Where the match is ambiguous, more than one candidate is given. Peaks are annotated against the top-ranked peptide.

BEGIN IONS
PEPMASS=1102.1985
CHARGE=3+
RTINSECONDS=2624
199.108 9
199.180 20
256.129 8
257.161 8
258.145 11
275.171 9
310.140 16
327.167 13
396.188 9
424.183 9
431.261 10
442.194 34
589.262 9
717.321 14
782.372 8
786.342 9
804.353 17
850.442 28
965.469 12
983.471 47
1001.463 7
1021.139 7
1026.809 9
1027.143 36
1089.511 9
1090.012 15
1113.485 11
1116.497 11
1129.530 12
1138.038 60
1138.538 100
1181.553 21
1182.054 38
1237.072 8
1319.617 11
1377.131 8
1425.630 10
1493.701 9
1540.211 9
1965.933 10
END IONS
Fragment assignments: 275.171 y2, 431.261 y4, 850.442 y8, 965.469 y9, 1493.701 y14, 1965.933 y18, 983.471 y18++, 1089.511 y20++, 1138.038 y21++, 1181.553 y22++, 1026.809 y29+++, 257.161 y2-H2O, 258.145 y2-NH3, 1129.530 y21-NH3++, 1237.072 y23-NH3++, 199.180 a2, 256.129 internal-PTG, 310.140 internal-PPD, 327.167 internal-PTGA, 442.194 internal-PTGAD, 589.262 internal-PTGADF, 1090.012 y20++ isotope, 1138.538 y21++ isotope, 1182.054 y22++ isotope
Possible sequences:
  LIPTGADFQSPPDPFIDEGARDN(deam)AANYGVQK: strong
Modifications: deamidation on N23 | Error: +1.6 ppm | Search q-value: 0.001 | Protein's organism: Chaetomium thermophilum | Precursor neutral mass: 3303.574 Da

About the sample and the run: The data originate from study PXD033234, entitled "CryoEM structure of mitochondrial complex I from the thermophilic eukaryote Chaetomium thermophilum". The sample derives from Thermochaetoides thermophila. The sample: material: purified mitochondrial complex I. The protein sample was treated with trypsin for digestion. Fragment spectra were generated by HCD and measured on Orbitrap Fusion Lumos.